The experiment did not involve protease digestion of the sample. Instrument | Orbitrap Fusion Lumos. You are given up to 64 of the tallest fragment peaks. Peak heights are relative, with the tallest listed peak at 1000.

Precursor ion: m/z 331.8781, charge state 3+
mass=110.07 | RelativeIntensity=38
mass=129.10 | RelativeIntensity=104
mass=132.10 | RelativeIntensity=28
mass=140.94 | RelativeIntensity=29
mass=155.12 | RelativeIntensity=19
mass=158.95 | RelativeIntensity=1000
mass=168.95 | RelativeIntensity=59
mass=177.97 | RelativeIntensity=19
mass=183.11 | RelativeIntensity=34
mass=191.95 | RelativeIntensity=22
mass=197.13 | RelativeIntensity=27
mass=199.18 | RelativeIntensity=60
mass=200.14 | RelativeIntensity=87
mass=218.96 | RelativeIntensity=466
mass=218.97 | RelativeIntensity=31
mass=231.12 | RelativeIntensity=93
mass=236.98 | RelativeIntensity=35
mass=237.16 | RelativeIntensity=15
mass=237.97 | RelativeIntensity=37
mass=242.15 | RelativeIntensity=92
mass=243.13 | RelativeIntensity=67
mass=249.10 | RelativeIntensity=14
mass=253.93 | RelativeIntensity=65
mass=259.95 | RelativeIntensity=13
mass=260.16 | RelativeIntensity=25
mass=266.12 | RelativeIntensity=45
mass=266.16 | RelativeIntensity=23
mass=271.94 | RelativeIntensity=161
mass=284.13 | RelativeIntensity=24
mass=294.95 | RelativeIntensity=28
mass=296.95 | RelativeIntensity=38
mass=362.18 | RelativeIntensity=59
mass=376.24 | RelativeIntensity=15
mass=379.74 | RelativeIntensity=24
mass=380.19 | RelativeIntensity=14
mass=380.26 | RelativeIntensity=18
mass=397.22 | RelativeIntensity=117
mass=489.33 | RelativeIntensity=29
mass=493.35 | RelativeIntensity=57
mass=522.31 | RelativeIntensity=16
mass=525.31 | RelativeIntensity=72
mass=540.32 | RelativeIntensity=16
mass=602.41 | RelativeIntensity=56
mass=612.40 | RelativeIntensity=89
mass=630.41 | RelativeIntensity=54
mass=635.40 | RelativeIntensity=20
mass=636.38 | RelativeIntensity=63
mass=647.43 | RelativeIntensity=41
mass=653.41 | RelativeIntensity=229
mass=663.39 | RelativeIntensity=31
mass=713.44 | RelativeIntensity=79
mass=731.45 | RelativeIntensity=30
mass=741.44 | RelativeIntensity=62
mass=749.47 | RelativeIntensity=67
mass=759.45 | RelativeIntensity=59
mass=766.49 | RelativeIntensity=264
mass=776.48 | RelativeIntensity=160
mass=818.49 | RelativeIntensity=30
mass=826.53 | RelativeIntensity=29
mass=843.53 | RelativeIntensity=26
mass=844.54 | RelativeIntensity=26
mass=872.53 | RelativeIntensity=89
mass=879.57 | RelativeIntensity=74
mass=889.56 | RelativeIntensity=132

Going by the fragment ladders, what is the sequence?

Since the precursor at m/z 331.8781 has charge 3+, its neutral mass is 992.612 Da.

y ladder as read from the C-terminus, with water plus a proton (19.018) as the base:
y1 132.10: +113.08 = L/I
y2 260.16: +128.06 = Q
y3 397.22: +137.06 = H
y4 525.31: +128.09 = K
y5 653.41: +128.10 = K
y6 766.49: +113.08 = L/I
y7 879.57: +113.08 = L/I
What is left from the last y ion to MH+: 114.05 = N

matched_peptide = NLLKKHQL; calculated_mass = 992.613 Da. The mass differences alone cannot distinguish L from I.

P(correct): 99%
Fragment matches:
y1 132.10
y2 260.16
y3 397.22
y4 525.31
y5 653.41
y6 766.49
y7 879.57
y2-H2O 242.15
y2-NH3 243.13
y3-NH3 380.19
y5-NH3 636.38
y6-NH3 749.47
a2 200.14
int(KKHQ) 522.31
immonium H 110.07